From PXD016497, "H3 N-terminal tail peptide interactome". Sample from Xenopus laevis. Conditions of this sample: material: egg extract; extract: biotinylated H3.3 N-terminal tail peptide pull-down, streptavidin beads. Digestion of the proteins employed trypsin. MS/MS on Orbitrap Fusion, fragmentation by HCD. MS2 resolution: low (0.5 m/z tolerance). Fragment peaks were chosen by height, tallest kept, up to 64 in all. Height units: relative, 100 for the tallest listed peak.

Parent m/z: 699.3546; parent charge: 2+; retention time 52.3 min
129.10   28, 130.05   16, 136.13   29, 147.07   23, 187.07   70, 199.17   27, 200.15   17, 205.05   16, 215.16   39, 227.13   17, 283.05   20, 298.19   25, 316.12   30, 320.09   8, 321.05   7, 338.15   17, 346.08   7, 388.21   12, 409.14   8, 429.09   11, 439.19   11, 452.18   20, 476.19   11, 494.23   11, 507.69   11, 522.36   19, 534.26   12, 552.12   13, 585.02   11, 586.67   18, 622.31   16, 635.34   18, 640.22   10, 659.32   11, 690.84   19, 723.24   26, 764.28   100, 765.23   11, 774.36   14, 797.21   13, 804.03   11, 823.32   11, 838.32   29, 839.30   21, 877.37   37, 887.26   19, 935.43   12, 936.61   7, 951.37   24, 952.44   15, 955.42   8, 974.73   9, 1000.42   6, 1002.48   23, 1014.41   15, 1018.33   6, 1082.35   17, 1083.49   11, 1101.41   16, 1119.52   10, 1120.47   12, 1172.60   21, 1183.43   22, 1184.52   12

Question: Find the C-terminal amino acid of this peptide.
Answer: Lysine, symbol K.

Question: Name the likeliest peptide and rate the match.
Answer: TLTMIDTGIGM[Oxidation]TK 0.99

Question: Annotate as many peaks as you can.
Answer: 147.07: y1; 452.18: y4; 622.31: y6; 723.24: y7; 838.32: y8; 951.37: y9; 476.19: y9++; 1082.35: y10; 1183.43: y11; 215.16: b2; 316.12: b3; 129.10: y1-H2O; 298.19: b3-H2O; 429.09: b4-H2O; 187.07: a2; 952.44: y9 M+1; 1083.49: y10 M+1; 1184.52: y11 M+1